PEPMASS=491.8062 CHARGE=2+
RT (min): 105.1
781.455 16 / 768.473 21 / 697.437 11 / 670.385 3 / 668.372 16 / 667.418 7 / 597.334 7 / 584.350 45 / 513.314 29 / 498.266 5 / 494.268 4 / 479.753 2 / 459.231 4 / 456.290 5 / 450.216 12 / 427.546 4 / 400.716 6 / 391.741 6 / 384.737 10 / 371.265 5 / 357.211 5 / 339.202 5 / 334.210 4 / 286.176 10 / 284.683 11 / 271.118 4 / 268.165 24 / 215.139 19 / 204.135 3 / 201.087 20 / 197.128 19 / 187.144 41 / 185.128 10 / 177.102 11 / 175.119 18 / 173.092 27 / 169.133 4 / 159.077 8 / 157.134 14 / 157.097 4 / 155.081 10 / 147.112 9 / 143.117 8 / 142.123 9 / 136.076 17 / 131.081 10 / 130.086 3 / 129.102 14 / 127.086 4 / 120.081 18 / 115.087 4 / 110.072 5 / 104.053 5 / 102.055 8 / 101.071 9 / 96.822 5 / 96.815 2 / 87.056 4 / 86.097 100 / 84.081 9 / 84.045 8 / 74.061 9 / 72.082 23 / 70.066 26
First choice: LTAIAGPLAR (confident)
Mods: none; Elemental formula: C44H79N13O12; Calculated monoisotopic mass: 981.5971 Da; Precursor error: +0.7 ppm; Cleavages seen: 6 of 9; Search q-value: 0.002; Observed mass: 981.598 Da; Peptide ends: one end was not made by the enzyme; Residues the ladder does not order: L1-T2, P7-A9
Ions assigned:
- immonium P, 70.066
- immonium T, 74.061
- immonium L/I, 86.097
- internal GP-CO, 127.086
- internal GP, 155.081
- internal AI-CO, 157.134
- internal TA, 173.092
- y1, 175.119
- internal AI, 185.128
- a2, 187.144
- b2-H2O, 197.128
- b2, 215.139
- b3-H2O, 268.165
- b3, 286.176
- internal IAGP, 339.202
- internal TAIA, 357.211
- y8^2, 384.737
- y4, 456.290
- y5, 513.314
- y6, 584.350
- y7, 697.437
- y8, 768.473

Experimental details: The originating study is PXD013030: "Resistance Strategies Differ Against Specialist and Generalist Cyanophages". Sample conditions: organism: Synechococcus; treatment: cyanophage infection. The digesting enzyme was trypsin. Instrument and fragmentation method: Q Exactive, HCD.